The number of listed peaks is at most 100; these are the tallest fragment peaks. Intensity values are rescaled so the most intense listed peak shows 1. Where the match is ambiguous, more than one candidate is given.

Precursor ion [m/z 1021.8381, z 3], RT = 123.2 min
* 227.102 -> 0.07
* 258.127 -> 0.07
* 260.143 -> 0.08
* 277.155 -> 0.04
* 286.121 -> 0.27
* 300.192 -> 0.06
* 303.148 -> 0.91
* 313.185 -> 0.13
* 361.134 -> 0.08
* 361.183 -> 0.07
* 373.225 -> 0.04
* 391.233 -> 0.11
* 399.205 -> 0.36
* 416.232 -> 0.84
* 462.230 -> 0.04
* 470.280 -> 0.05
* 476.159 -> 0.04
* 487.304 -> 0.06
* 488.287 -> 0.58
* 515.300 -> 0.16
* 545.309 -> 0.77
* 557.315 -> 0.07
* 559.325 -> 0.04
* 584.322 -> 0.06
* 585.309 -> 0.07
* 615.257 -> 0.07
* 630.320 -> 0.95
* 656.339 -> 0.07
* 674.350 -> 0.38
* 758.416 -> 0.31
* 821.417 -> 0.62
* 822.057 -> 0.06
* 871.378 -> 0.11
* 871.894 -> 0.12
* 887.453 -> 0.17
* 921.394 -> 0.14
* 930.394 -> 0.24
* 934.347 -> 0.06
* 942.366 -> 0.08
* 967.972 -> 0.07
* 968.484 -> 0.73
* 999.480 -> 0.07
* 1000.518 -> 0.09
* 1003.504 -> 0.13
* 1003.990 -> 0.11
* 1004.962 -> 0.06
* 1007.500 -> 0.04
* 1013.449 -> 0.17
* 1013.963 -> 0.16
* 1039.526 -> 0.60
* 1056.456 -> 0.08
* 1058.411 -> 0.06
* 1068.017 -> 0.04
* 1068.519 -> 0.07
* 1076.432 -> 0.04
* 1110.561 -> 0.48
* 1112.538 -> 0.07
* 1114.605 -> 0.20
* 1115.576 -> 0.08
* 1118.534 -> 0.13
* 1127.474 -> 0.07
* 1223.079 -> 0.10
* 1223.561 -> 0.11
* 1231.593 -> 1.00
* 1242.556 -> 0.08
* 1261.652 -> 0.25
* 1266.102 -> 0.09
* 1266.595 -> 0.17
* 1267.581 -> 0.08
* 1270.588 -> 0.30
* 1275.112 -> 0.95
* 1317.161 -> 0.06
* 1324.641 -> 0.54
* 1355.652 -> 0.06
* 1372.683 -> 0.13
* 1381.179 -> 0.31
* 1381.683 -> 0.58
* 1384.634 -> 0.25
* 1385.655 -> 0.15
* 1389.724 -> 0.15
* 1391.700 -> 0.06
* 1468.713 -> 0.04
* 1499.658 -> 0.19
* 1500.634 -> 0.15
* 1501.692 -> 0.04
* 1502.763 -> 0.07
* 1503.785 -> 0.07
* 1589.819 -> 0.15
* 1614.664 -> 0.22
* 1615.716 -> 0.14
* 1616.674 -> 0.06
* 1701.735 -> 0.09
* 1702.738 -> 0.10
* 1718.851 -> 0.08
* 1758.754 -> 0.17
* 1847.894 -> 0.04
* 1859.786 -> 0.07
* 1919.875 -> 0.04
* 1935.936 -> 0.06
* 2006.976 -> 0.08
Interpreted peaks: [(361.183, "y3"), (462.230, "y4"), (630.320, "y6"), (758.416, "y7"), (887.453, "y8"), (1114.605, "y10"), (1261.652, "y11"), (1389.724, "y12"), (1589.819, "y14"), (1718.851, "y15"), (1847.894, "y16"), (967.972, "y17(2+)"), (1003.504, "y18(2+)"), (1068.017, "y19(2+)"), (1118.534, "y20(2+)"), (1231.593, "y22(2+)"), (1275.112, "y23(2+)"), (1324.641, "y24(2+)"), (1381.179, "y25(2+)"), (303.148, "b2"), (416.232, "b3"), (515.300, "b4"), (1266.102, "b22(2+)"), (258.127, "y5-H2O(2+)"), (1372.683, "y12-NH3"), (1223.079, "y22-NH3(2+)"), (1266.595, "y23-NH3(2+)"), (286.121, "b2-NH3"), (399.205, "b3-NH3"), (584.322, "b5-H2O"), (585.309, "b5-NH3"), (1112.538, "b10-NH3"), (487.304, "a4"), (227.102, "int(PE)"), (300.192, "int(LVS)"), (1068.519, "y19(2+) M+1"), (1381.683, "y25(2+) M+1")]
Sequence: (+43.01)-MKLVSPETEASEESLQFNLEKPATGER (0.99)
Modifications: carbamylation on the N-terminus
Calculated mass: 3062.4866 Da
Precursor error: +1.9 ppm
Explained intensity: 50%

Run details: The material is from Homo sapiens. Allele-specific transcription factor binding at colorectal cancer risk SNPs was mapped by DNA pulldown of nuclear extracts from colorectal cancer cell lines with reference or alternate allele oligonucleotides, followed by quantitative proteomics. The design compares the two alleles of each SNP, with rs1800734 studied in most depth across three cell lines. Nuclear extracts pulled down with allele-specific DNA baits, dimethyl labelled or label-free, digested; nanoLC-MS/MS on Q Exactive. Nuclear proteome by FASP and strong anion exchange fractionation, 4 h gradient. The sample: strain: LoVo. The enzyme used for digestion was trypsin. Which fragmentation method? HCD.